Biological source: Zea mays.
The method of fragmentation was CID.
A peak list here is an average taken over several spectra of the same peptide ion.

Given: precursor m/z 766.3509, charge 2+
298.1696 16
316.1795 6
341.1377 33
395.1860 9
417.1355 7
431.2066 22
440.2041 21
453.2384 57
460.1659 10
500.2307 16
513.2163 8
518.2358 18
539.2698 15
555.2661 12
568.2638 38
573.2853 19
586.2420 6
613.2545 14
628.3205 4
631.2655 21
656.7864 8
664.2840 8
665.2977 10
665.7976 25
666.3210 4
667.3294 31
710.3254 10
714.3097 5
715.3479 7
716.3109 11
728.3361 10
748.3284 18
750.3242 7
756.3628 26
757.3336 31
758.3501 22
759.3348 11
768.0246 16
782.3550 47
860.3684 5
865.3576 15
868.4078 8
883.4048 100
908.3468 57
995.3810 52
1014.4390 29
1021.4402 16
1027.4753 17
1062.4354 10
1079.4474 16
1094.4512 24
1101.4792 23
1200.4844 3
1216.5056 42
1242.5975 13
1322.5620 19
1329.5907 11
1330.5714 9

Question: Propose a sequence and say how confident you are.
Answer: TTLDSMTDVDPTVH
Probability: 99%

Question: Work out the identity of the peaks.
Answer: {"b_3-H2O": 298.1696, "b_3": 316.1795, "b_4": 431.2066, "y_4": 453.2384, "b_5-H2O": 500.2307, "b_5": 518.2358, "y_5": 568.2638, "b_6-H2O": 631.2655, "y_12²⁺": 665.2977, "y_6": 667.3294, "b_7": 750.3242, "precursor-H2O²⁺": 757.3336, "y_7": 782.3550, "b_8": 865.3576, "y_8": 883.4048, "y_9": 1014.4390, "b_10": 1079.4474, "y_10": 1101.4792, "y_11": 1216.5056, "y_12": 1329.5907}

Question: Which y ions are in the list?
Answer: y4, y5, y6, y7, y8, y9, y10, y11 and y12.

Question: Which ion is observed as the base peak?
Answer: The peak at m/z 883.4048 is y_8: the last 8 residues (TDVDPTVH), charge 1+.